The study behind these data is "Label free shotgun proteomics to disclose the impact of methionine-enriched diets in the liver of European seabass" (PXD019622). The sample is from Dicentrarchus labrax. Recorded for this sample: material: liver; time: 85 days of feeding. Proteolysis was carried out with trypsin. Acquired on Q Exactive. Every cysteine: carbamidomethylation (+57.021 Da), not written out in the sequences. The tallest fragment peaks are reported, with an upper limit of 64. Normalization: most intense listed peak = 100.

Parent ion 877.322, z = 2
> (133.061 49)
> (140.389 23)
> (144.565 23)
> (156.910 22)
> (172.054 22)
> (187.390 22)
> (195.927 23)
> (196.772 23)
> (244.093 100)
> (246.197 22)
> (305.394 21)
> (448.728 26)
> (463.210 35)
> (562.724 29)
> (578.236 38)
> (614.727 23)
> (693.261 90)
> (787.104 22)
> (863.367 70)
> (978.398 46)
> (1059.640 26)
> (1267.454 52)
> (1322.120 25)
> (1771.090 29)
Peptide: DQNECEDGIDDCAGR (very high)
Mods: only the fixed ones
Elemental formula: C64H100N22O32S2
Calculated mass: 1752.6315 Da
Explained intensity: 50%
Cleavages seen: 7 of 14
From protein: Fibrillin-1 (fbn1, A0A8P4KN02)
Position in protein: 2286-2300
Species: Dicentrarchus labrax
Neutral mass: 1752.629 Da
Order not shown by the fragments: D1-Q2, N3-E4, C5-E6, G8-I9, C12-R15
Annotated peaks:
y4 463.210
y5 578.236
y6 693.261
y8 863.367
y9 978.398
y11 1267.454
b2 244.093